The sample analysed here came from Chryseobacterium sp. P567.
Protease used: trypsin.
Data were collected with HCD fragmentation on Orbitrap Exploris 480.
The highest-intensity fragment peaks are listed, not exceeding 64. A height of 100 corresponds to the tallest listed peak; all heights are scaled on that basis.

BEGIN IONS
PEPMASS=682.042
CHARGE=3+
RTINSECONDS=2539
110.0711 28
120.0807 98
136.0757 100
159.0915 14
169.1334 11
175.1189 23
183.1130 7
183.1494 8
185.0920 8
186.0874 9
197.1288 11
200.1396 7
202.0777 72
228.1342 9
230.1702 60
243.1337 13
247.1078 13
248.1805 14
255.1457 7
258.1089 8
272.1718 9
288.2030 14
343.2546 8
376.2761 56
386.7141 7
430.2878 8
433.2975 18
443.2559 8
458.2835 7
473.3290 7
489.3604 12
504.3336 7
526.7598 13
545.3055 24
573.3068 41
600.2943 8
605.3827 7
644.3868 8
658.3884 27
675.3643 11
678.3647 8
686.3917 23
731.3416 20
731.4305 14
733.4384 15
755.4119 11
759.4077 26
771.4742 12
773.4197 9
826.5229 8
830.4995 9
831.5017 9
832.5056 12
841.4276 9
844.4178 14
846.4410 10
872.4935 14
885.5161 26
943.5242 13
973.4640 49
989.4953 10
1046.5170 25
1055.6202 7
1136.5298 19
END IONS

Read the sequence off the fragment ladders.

Converting the precursor at m/z 682.042 (3+) to neutral mass gives 2043.104 Da.

Starting from water plus a proton (19.018), the y series reads from the C-terminus:
y1 175.1189: +156.1011 = R
y2 288.2030: +113.0841 = L/I
y4 545.3055: +257.1025 = a gap, perhaps A + W, or C(+57.02) + P, or E + Q
y5 658.3884: +113.0829 = L/I
y6 771.4742: +113.0858 = L/I
y7 885.5161: +114.0419 = N
y9 1055.6202: +170.1041 = a gap, perhaps A + V, or G + L/I
Beyond the last y ion, up to the whole peptide (MH+): 988.49 = an unassigned stretch

b ladder, read from the N-terminal end, beginning with a proton (1.007):
b1 343.2546: +342.2473 = L/I with the terminal +229.16
b2 458.2835: +115.0289 = D
b3 573.3068: +115.0233 = D
b4 686.3917: +113.0849 = L/I
b5 773.4197: +87.0280 = S
b7 989.4953: +216.0756 = a gap, perhaps D + T, or E + S
b8 1046.5170: +57.0217 = G

b 1046.5170 plus y 885.5161 differs from the neutral mass plus two protons by 113.09 = L/I

Together the steps give (tmt)-LDDLS{216.0756}GLNLL{257.1025}LR, with each open stretch written as its mass. Any L could be I.

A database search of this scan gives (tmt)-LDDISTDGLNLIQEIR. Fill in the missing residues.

TD weighs 216.075, for the gap of 216.0756.
QE weighs 257.101, for the gap of 257.1025.
The peptide's calculated mass is 2043.105 Da.

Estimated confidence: firm, 99%
Ions assigned: 175.12 (y1), 230.17 (whole tag), 288.20 (y2), 343.25 (b1), 430.29 (a2), 443.26 (y7^2+), 458.28 (b2), 545.31 (y4), 573.31 (b3), 658.39 (y5), 686.39 (b4), 755.41 (b5-18), 771.47 (y6), 773.42 (b5), 885.52 (y7), 989.50 (b7), 1046.52 (b8), 1055.62 (y9)